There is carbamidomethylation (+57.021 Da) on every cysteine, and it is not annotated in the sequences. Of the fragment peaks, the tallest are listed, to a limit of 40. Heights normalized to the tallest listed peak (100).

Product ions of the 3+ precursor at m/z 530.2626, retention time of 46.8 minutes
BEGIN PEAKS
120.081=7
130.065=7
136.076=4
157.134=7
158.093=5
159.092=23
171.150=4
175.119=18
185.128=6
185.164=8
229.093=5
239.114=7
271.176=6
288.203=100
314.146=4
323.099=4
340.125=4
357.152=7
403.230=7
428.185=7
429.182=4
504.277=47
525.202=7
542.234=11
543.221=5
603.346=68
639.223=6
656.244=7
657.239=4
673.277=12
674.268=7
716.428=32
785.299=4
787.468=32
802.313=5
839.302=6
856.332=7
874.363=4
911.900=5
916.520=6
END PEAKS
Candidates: {"NNQANMQ[+0.9840]ALVTDLR": "high, 95%"}
Modified residues: deamidation on Q7
Theoretical neutral mass: 1587.7675 Da
Error: -1.0 ppm
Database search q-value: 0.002
Protein match: Propionyl CoA carboxylase beta subunit (lpg1827, Q5ZUH1)
Residues: 17-30
Order taken from the database: none
Annotation:
- y(1), 175.119
- y(2), 288.203
- y(3), 403.230
- y(4), 504.277
- y(5), 603.346
- y(6), 716.428
- y(7), 787.468
- b(2), 229.093
- b(3), 357.152
- b(4), 428.185
- b(5), 542.234
- b(6), 673.277
- b(7), 802.313
- y(1)-NH3, 158.093
- y(2)-NH3, 271.176
- b(3)-NH3, 340.125
- b(5)-NH3, 525.202
- b(6)-NH3, 656.244
- b(8)-NH3, 856.332
- AL-CO internal, 157.134
- AL internal, 185.128
- NQA internal, 314.146

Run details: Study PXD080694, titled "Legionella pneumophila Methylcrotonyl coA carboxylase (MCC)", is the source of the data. Organisms in this study: Legionella pneumophila subsp. pneumophila and Legionella pneumophila subsp. pneumophila str. Philadelphia 1. Endogenous methylcrotonyl-CoA carboxylase from Legionella pneumophila was purified by affinity chromatography and resolved by SDS-PAGE. Excised gel bands were analysed by mass spectrometry to confirm the protein components identified in the cryo-EM structure. Experimental condition: strain: Philadelphia 1 (ATCC 33152); extract: StrepXT affinity purification, SDS-PAGE gel band. Proteins were proteolysed with trypsin. Instrument for these spectra: Orbitrap Exploris 240.